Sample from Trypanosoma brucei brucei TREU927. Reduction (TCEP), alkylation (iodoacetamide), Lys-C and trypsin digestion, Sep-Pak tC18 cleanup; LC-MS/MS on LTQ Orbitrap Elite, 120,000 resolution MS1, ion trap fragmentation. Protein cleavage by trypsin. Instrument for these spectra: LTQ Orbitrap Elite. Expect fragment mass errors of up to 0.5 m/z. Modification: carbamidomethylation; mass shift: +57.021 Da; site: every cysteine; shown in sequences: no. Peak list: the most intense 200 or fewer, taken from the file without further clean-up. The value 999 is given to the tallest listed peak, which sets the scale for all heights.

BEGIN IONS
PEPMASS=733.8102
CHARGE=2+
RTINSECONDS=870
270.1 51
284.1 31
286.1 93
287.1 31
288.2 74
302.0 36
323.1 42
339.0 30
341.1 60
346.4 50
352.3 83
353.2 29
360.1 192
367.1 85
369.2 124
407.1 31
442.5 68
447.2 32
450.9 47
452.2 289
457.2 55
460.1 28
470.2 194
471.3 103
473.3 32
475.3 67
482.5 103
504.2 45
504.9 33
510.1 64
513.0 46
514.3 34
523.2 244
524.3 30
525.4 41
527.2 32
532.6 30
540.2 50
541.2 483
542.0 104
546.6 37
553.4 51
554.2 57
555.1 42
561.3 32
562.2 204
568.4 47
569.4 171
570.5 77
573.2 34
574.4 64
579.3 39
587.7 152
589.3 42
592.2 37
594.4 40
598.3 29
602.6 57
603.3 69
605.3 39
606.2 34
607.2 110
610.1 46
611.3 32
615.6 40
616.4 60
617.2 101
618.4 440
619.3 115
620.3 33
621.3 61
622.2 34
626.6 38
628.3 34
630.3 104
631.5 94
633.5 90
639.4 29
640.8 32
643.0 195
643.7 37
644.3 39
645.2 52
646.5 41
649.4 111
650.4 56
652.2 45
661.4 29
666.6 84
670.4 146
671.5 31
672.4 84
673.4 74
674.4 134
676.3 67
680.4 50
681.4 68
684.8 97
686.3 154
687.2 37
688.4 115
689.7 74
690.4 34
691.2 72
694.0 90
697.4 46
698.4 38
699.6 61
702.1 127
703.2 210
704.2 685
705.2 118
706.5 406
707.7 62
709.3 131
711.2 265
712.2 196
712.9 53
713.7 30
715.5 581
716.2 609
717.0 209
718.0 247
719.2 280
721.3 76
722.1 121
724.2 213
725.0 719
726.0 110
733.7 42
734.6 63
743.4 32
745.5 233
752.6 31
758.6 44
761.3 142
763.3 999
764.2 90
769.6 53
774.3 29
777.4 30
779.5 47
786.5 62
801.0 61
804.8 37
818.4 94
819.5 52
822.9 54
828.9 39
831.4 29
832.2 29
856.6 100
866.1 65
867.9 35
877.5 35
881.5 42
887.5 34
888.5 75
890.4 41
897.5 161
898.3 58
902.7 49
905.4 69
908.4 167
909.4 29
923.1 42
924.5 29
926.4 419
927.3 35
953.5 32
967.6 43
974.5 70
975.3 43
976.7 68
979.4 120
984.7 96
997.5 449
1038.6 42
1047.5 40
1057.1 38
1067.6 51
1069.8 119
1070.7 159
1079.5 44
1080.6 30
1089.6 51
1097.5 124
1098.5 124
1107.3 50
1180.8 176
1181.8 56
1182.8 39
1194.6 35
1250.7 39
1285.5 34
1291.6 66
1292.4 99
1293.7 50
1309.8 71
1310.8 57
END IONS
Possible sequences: {"[Gln->pyro-Glu]-QAASEAYGGSSDGGAR": "99%"}
Molecular formula: C58H87N19O26
Backbone bonds with an ion: 12 of 15
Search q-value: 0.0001
Measured neutral mass: 1465.606 Da
Ions assigned:
  286.1 y3-NH3
  323.1 b4-H2O
  341.1 b4
  360.1 y4
  452.2 b5-H2O
  470.2 b5
  475.3 y5
  523.2 b6-H2O
  541.2 b6
  542.0 b6 13C
  562.2 y6
  607.2 y13^2+
  643.0 y14^2+
  649.4 y7
  650.4 y7 13C
  676.3 a7
  686.3 b7-H2O
  704.2 b7
  705.2 b7 13C
  706.5 y8
  725.0 precursor-H2O^2+
  761.3 b8
  763.3 y9
  764.2 y9 13C
  818.4 b9
  819.5 b9 13C
  905.4 b10
  908.4 y10-H2O
  926.4 y10
  927.3 y10 13C
  979.4 y11-H2O
  997.5 y11
  1292.4 b15